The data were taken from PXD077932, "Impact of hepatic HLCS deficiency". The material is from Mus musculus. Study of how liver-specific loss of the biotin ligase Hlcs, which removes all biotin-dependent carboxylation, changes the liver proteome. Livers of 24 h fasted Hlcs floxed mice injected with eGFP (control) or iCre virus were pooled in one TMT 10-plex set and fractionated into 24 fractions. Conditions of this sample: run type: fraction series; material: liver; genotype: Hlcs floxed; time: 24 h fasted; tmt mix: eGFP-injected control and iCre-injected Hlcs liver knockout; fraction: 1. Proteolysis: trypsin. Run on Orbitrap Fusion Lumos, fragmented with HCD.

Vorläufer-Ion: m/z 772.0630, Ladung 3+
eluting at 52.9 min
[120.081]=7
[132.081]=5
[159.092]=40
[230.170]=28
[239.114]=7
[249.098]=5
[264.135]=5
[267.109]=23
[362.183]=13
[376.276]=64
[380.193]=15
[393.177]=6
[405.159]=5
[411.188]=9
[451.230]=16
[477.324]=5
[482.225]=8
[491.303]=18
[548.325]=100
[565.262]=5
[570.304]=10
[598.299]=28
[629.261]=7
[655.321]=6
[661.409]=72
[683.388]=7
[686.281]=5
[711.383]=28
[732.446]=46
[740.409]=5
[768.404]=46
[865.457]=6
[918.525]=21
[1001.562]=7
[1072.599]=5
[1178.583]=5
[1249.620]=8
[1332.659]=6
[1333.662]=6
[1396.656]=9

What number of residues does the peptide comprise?
Residues: 19.

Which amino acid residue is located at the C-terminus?
That is lysine (K).

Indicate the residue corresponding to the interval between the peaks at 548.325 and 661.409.
gap=113.084; residue=leucine or isoleucine (L/I); residue mass=113.084

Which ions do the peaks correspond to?
F immonium = 120.081, W immonium = 159.092, whole tag = 230.170, a2 = 239.114, b2-H2O = 249.098, b2 = 267.109, b3-H2O = 362.183, y1 = 376.276, b3 = 380.193, internal AM[+15.9949]W = 405.159, internal PPSE = 411.188, b4 = 451.230, internal PPSEA = 482.225, y2 = 491.303, y3 = 548.325, a5 = 570.304, b5 = 598.299, internal PPSEAM[+15.9949] = 629.261, y4 = 661.409, a6 = 683.388, b6 = 711.383, y5 = 732.446, a7 = 740.409, b7 = 768.404, b8 = 865.457, y6 = 918.525, y7-CH4SO = 1001.562, y8-CH4SO = 1072.599, b11 = 1178.583, b12 = 1249.620, b13-CH4SO = 1332.659, b13-CH4SO 13C = 1333.662, b13 = 1396.656

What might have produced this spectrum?
HEIAFLGPPSEAM[+15.9949]WALGDK[+229.1629]
How sure: 0.99

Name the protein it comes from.
Acetyl-CoA carboxylase 2 (Acacb, E9Q4Z2), residues 357 to 375.

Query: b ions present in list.
b2, b3, b4, b5, b6, b7, b8, b11, b12 and b13.